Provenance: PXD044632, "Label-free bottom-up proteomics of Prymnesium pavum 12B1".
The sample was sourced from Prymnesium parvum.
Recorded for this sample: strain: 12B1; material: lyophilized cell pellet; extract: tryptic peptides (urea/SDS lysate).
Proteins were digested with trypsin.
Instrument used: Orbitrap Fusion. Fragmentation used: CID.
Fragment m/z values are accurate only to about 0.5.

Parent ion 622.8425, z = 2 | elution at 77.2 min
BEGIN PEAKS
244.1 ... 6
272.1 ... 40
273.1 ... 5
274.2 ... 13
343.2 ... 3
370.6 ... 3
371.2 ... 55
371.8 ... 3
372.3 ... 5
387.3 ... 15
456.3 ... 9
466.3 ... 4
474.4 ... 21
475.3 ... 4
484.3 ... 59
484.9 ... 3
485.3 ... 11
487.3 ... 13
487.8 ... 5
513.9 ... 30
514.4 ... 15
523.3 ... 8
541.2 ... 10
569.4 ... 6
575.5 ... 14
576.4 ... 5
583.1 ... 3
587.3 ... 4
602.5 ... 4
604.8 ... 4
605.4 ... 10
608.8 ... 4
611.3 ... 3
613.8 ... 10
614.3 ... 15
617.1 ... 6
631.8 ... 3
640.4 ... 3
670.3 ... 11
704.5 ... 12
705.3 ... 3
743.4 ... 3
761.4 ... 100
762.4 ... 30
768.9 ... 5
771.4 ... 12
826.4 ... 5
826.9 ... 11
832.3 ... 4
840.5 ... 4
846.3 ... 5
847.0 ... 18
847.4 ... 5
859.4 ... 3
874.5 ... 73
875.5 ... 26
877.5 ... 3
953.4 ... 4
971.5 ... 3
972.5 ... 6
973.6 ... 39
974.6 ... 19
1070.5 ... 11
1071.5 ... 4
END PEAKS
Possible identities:
1) DGVVIGETSLVR, 0.99
Modifications: none; Formula: C53H93N15O19; Monoisotopic mass: 1243.6772 Da; Intensity explained: 75%; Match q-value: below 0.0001; Species: Prymnesium parvum; Measured neutral mass: 1243.670 Da; Residues the ladder does not order: D1-V3
Ion assignments: 761.4 -> y7, 874.5 -> y8, 484.3 -> b5, 371.2 -> b4, 272.1 -> b3, 973.6 -> y9, 762.4 -> y7 13C, 875.5 -> y8 13C, 474.4 -> y4, 974.6 -> y9 13C, 387.3 -> y3, 575.5 -> y5, 487.3 -> y9++, 274.2 -> y2, 704.5 -> y6, 771.4 -> b8, 1070.5 -> b11, 670.3 -> b7, 613.8 -> p-H2O++, 541.2 -> b6, 456.3 -> a5 or y4-H2O, 523.3 -> b6-H2O, 244.1 -> a3, 576.4 -> y5 13C, 466.3 -> b5-H2O, 953.4 -> b10-H2O, 475.3 -> y4 13C, 1071.5 -> b11 13C, 840.5 -> b9-H2O, 971.5 -> b10, 343.2 -> a4, 705.3 -> y6 13C